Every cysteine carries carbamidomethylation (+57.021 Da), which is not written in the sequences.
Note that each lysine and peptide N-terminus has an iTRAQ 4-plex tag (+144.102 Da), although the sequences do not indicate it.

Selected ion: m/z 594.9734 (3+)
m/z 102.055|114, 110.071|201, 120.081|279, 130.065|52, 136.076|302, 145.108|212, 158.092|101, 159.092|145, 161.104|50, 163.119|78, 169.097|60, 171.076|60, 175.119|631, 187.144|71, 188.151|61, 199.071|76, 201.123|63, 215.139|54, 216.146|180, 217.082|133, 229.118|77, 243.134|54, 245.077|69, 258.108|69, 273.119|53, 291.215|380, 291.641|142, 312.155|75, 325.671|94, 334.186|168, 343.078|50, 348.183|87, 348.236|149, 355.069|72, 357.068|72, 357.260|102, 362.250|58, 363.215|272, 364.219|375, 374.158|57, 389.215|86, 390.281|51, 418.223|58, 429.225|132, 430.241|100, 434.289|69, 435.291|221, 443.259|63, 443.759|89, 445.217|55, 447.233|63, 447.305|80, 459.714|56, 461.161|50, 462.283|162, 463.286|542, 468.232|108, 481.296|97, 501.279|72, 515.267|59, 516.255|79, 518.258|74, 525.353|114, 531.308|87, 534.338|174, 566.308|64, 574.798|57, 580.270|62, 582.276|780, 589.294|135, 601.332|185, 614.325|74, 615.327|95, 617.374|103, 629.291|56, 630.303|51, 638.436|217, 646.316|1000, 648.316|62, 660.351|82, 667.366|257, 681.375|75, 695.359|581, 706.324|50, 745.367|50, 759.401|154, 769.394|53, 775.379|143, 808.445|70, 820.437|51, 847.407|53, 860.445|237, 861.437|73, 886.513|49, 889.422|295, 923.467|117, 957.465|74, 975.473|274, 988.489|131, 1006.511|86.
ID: HGENIIDTLGAEVDR
How sure: almost certain
PTMs: only the fixed ones
Elemental formula: C72[13C]3H123N22[15N]O27
Theoretical neutral mass: 1781.9030 Da
Bond coverage: 11 of 14
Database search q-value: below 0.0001
Protein match: Proton-coupled zinc antiporter SLC30A9, mitochondrial (Slc30a9, Q5IRJ6)
Position in protein: 533-547
Protein's organism: Mus musculus
Measured neutral mass: 1781.898 Da
Residues whose order the peaks leave open: H1-E3, V13-D14
Interpreted peaks: 102.055 immonium E; 110.071 immonium H; 145.108 intact tag; 158.092 y1-NH3; 175.119 y1; 258.108 int. GAE; 273.119 y2-NH3; 291.641 b4++; 348.183 b5++; 389.215 y3; 468.232 b3; 518.258 y4; 582.276 b4; 589.294 y5; 629.291 y6-NH3; 646.316 y6; 667.366 a5; 695.359 b5; 759.401 y7; 808.445 b6; 860.445 y8; 923.467 b7; 957.465 y9-H2O; 975.473 y9; 1006.511 b8-H2O

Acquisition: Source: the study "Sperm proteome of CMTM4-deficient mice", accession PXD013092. The sample analysed here came from Mus musculus. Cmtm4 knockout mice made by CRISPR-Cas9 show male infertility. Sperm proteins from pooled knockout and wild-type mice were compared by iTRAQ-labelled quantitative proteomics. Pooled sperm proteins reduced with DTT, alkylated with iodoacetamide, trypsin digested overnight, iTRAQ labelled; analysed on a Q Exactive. Proteolysis was carried out with trypsin. Analysis was carried out on Q Exactive.